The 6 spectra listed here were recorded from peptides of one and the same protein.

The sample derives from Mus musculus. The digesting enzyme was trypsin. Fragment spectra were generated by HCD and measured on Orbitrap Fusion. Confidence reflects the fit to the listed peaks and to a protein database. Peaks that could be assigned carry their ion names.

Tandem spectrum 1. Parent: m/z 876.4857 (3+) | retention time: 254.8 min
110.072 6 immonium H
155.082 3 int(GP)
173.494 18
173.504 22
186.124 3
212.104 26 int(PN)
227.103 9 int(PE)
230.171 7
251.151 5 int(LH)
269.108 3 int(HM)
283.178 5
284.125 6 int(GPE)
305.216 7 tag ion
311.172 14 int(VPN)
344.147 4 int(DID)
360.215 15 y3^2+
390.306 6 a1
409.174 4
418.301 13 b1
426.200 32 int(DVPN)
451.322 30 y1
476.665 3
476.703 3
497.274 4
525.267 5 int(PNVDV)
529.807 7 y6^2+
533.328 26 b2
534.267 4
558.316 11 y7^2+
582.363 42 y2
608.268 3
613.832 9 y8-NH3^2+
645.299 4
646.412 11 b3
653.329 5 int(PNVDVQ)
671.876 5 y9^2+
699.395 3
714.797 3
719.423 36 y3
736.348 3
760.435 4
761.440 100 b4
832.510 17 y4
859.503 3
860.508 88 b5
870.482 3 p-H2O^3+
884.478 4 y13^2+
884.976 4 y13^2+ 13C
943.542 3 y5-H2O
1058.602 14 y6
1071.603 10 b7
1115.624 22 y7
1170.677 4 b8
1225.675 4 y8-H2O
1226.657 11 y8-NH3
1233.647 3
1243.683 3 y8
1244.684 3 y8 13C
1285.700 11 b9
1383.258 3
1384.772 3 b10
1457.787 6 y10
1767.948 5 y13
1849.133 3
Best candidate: [TMTpro]-LDIDVPNVDVQGPELHMK[TMTpro]
Posterior probability: 99%

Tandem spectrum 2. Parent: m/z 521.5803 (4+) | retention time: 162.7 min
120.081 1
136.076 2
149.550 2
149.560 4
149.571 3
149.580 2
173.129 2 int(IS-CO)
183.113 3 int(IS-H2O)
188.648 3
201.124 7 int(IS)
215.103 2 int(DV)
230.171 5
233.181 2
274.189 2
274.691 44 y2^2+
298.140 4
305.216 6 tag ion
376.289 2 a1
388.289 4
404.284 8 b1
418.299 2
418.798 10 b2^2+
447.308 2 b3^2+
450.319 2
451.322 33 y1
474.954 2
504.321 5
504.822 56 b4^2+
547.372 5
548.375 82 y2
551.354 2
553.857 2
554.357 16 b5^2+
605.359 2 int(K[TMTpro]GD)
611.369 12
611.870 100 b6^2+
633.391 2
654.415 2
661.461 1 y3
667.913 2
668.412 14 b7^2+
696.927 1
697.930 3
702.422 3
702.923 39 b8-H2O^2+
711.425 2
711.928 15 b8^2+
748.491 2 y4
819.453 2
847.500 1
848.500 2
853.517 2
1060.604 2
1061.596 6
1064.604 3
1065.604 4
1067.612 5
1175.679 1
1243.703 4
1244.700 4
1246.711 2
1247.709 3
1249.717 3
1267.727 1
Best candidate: [TMTpro]-VK[TMTpro]GDVDISLPK[TMTpro]
Posterior probability: 99%

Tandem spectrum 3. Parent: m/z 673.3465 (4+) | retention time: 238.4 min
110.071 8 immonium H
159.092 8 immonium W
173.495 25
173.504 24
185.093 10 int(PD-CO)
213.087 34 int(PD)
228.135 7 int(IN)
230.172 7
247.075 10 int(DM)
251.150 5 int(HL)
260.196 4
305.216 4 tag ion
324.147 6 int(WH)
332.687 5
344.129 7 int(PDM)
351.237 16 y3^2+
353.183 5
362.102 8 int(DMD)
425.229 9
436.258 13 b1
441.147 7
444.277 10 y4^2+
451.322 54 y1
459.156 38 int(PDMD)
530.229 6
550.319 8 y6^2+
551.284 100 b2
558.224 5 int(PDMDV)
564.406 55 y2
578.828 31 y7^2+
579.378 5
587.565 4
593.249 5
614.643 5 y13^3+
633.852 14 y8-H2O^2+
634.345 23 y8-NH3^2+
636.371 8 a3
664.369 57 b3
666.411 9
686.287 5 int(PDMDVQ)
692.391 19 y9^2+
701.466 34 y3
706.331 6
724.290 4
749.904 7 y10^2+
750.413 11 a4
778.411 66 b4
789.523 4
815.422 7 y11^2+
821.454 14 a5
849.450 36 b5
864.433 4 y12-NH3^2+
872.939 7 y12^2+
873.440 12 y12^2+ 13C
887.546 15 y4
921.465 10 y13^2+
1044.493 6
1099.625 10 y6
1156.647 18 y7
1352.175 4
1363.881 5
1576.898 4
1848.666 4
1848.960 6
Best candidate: [TMTpro]-MDINAPDMDVQGPDWHLK[TMTpro]
Posterior probability: 99%

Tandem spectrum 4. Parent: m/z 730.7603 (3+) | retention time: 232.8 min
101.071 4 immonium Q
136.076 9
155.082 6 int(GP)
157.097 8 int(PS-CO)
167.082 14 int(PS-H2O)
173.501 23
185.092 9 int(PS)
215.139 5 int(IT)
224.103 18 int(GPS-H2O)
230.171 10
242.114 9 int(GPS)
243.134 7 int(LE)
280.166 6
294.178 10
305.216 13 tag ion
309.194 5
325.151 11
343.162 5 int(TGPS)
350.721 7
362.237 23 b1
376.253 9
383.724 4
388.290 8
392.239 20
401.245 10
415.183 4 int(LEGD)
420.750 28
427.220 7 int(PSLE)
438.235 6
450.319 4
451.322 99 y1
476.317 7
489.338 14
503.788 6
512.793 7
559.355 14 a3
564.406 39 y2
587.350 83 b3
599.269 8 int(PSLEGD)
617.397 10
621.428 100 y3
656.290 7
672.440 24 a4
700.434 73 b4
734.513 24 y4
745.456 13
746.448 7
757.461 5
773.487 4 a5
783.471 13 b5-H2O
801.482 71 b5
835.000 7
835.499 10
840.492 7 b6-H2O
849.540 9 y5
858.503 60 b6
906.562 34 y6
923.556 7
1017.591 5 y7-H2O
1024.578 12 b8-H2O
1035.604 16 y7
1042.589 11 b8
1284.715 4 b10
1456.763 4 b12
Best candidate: [TMTpro]-GPQITGPSLEGDLGLK[TMTpro]
Posterior probability: 99%

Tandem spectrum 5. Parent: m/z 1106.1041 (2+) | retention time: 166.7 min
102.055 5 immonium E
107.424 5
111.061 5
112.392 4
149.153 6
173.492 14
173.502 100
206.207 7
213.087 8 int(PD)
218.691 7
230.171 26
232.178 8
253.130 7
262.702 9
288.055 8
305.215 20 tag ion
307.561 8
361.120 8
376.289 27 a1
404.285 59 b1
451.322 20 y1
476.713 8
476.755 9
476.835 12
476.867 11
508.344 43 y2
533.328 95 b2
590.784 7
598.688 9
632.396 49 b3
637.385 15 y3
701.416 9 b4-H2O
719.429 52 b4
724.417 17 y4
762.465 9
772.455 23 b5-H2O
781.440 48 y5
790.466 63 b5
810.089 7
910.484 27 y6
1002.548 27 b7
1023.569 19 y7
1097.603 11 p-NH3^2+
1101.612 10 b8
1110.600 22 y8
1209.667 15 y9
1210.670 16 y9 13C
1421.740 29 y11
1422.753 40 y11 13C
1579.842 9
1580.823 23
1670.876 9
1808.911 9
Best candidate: [TMTpro]-VEVSAPDVSIEGSEGK[TMTpro]
Posterior probability: 99%

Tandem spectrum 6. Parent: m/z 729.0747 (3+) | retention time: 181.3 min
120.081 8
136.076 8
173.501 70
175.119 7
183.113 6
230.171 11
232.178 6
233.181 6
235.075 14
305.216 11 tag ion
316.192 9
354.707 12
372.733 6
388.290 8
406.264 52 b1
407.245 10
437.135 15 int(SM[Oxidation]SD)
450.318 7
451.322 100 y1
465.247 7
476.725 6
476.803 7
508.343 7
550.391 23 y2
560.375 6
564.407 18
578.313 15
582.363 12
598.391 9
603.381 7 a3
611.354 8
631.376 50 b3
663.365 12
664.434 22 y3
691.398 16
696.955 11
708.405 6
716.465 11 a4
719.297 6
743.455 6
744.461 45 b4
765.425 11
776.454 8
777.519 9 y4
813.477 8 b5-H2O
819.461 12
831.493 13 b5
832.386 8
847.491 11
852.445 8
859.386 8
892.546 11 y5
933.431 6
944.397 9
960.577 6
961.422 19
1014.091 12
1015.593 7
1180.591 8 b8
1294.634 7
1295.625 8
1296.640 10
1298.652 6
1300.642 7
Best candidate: [TMTpro]-TPQISM[Oxidation]SDIDLNVK[TMTpro]
Posterior probability: 99%

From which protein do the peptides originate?
AHNAK nucleoprotein (Ahnak, E9Q616).